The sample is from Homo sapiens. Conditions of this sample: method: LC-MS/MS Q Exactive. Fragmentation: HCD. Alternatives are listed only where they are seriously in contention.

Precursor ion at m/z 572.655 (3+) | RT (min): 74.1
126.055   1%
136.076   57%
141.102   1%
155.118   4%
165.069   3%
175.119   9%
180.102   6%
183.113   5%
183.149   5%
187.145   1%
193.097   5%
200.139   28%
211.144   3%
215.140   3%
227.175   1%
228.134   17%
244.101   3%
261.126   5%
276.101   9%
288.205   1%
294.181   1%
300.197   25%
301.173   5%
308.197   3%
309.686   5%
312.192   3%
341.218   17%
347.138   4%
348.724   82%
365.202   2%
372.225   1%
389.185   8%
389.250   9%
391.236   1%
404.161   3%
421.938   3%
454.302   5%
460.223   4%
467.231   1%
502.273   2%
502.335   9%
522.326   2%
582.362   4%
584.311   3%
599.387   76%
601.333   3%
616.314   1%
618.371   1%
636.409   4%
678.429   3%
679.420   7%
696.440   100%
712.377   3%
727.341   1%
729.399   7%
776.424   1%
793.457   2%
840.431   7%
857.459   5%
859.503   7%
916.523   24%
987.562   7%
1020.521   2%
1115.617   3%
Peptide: NLILM[Oxidation]QAGYPPITIR
Confidence: 99%
Modified residues: oxidation on M5
Formula: C78H130N20O21S
Monoisotopic mass: 1714.9440 Da
Intensity explained: 91%
Protein match: Protein adenylyltransferase FICD (FICD, Q9BVA6)
Taxon: Homo sapiens
Measured neutral mass: 1714.943 Da
Assigned peaks:
- y1, 175.119
- y2, 288.205
- y3, 389.250
- y4, 502.335
- y5, 599.387
- y5 2+, 300.197
- y6, 696.440
- y6 2+, 348.724
- y7, 859.503
- y8, 916.523
- y9, 987.562
- y10, 1115.617
- b2, 228.134
- b3, 341.218
- b4, 454.302
- b5, 601.333
- b6, 729.399
- b8, 857.459
- b9, 1020.521
- y3-NH3, 372.225
- y5-NH3, 582.362
- y6-H2O, 678.429
- y6-NH3, 679.420
- b5-NH3, 584.311
- b8-CH4SO, 793.457
- b8-NH3, 840.431
- a2, 200.139
- internal PI-CO, 183.149
- internal IT-CO, 187.145
- internal PI, 211.144
- internal IT, 215.140
- internal LI, 227.175
- internal LM[Oxidation], 261.126
- internal M[Oxidation]Q, 276.101
- internal PIT-H2O, 294.181
- internal PPI, 308.197
- internal PIT, 312.192
- internal M[Oxidation]QA, 347.138
- internal LM[Oxidation]Q, 389.185
- internal M[Oxidation]QAG, 404.161
- internal LM[Oxidation]QA, 460.223
- internal ILM[Oxidation]Q, 502.273
- internal PPITI, 522.326
- imm. Y, 136.076